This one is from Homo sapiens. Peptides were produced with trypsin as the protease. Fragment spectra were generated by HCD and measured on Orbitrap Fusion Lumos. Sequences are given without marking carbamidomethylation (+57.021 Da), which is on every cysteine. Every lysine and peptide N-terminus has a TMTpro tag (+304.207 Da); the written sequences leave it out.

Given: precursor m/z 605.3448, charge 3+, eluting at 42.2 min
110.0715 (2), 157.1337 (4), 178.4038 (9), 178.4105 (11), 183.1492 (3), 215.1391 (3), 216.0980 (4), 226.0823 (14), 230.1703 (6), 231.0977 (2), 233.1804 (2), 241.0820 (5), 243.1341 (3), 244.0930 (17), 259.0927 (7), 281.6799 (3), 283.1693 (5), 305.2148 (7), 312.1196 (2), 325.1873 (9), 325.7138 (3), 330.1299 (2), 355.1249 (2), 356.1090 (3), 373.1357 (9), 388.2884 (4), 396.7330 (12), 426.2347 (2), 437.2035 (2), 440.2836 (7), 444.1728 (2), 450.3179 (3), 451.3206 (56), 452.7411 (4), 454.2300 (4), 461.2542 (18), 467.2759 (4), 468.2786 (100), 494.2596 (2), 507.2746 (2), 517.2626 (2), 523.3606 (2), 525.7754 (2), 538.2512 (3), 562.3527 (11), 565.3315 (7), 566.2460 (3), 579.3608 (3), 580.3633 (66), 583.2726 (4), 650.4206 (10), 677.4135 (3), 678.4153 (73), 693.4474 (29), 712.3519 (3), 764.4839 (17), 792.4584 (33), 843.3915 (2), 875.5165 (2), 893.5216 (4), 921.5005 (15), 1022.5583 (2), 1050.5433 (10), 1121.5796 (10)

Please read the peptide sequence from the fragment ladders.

The 3+ precursor ion, m/z 605.3448, has neutral mass 1813.013 Da.

The y series is read from the C-terminus and starts from water plus a proton (19.018):
y1 451.3206: +432.3028 = K(+304.21)
y2 580.3633: +129.0427 = E
y3 693.4474: +113.0841 = L/I
y4 764.4839: +71.0365 = A
y5 893.5216: +129.0377 = E
Remaining mass between the last y ion and MH+: 920.50 = a stretch of undetermined residues

b ladder, read from the N-terminal end, beginning with a proton (1.007):
b1 468.2786: +467.2713 = Y with the terminal +304.21
b2 565.3315: +97.0529 = P
b3 678.4153: +113.0838 = L/I
b4 792.4584: +114.0431 = N
b5 921.5005: +129.0421 = E
b6 1050.5433: +129.0428 = E
b7 1121.5796: +71.0363 = A
Whole peptide (MH+, less water) minus the last b ion: 674.43 = a stretch of undetermined residues

The matching peptide is YPINEEALEK; 1813.012 Da is its calculated mass. The steps do not tell L from I, so the letters chosen there are not shown by the ladders.

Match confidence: 0.99
Interpreted peaks: b1 (468.2786), b3 (678.4153), y2 (580.3633), y1 (451.3206), b4 (792.4584), y3 (693.4474), y4 (764.4839), internal NE (244.0930), b5 (921.5005), internal NE-H2O (226.0823), y2-H2O (562.3527), a3 (650.4206), b7 (1121.5796), b6 (1050.5433), internal NEE (373.1357), internal PIN (325.1873), cleaved tag (305.2148), a1 (440.2836), b2 (565.3315), internal EE (259.0927), internal EE-H2O (241.0820), internal PINEE (583.2726), internal NE-CO (216.0980), internal PINE (454.2300), y5 (893.5216), y2-H2O++ (281.6799), internal LE-CO (215.1391), internal LE (243.1341), internal NEE-H2O (355.1249), internal NEEA (444.1728), internal EEA-H2O (312.1196), y5-H2O (875.5165), internal EE-CO (231.0977), internal EEA (330.1299)